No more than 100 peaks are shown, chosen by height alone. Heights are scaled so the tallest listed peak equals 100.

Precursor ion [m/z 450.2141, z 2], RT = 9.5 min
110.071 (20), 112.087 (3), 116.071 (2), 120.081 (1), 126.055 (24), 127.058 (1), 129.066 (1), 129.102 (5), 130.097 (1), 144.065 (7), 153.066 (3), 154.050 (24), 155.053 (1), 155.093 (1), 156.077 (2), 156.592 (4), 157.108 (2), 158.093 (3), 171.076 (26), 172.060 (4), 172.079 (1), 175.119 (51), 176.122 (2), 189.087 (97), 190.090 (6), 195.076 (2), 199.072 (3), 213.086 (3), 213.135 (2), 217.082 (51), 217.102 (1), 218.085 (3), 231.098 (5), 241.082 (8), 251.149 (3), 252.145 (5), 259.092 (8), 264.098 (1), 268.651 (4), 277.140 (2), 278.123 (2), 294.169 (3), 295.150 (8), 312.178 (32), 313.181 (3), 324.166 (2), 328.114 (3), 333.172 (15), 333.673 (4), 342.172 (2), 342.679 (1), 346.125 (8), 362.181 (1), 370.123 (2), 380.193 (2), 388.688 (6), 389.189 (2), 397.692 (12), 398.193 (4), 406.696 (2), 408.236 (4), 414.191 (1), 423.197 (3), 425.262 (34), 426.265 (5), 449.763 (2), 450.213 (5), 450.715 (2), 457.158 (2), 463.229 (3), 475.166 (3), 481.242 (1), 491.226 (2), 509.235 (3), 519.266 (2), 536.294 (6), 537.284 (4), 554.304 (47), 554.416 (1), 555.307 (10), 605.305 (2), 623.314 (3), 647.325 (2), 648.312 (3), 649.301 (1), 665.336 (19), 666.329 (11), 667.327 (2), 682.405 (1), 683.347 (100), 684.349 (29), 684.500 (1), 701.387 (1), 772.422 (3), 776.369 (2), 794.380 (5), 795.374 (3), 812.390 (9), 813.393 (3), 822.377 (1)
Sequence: SEEELHR (99%)
Formula: C36H58N12O15 | Calculated mass: 898.4145 Da | Precursor error: -0.9 ppm | From protein: Membrane-spanning 4-domains subfamily A member 14 (MS4A14, Q96JA4) | Organism: Homo sapiens | Neutral mass: 898.414 Da
Annotated peaks:
- y5, 683.347
- a2, 189.087
- y1, 175.119
- b2, 217.082
- y4, 554.304
- y3, 425.262
- y2, 312.178
- y5 M+1, 684.349
- imm(H), 110.071
- y5-H2O, 665.336
- y5-H2O++, 333.172
- y6-H2O++, 397.692
- y4 M+1, 555.307
- y6, 812.390
- y2-NH3, 295.150
- b3, 346.125
- internal EE, 259.092
- internal EE-H2O, 241.082
- y4-H2O, 536.294
- a2 M+1, 190.090
- y6-H2O, 794.380
- internal EE-CO, 231.098
- y3 M+1, 426.265
- precursor++, 450.213
- y4-H2O++, 268.651
- y3-NH3, 408.236
- y5-H2O++ M+1, 333.673
- y6-H2O++ M+1, 398.193
- internal LH, 251.149
- y2 M+1, 313.181
- b2-H2O, 199.072
- b2 M+1, 218.085
- b4, 475.166
- y6 M+1, 813.393
- y1-NH3, 158.093
- internal EELH, 509.235
- y2-H2O, 294.169
- imm(R-NH3), 112.087
- b3-H2O, 328.114
- y1 M+1, 176.122
- internal ELH, 380.193
- y6++, 406.696
- y1-H2O, 157.108
- precursor++ M+1, 450.715
- b4-H2O, 457.158
- internal ELH-H2O, 362.181

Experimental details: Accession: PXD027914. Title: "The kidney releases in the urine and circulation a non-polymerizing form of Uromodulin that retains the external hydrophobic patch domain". Sample species: Homo sapiens. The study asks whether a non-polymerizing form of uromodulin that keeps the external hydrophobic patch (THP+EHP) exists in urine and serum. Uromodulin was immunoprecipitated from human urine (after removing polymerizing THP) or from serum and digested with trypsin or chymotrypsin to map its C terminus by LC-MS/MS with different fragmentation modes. The sample: material: urine; method: Orbitrap Exploris 480, FAIMS 3 compensation voltages, 180 min gradient. Digestion of the proteins employed trypsin. Ion dissociation was performed by HCD.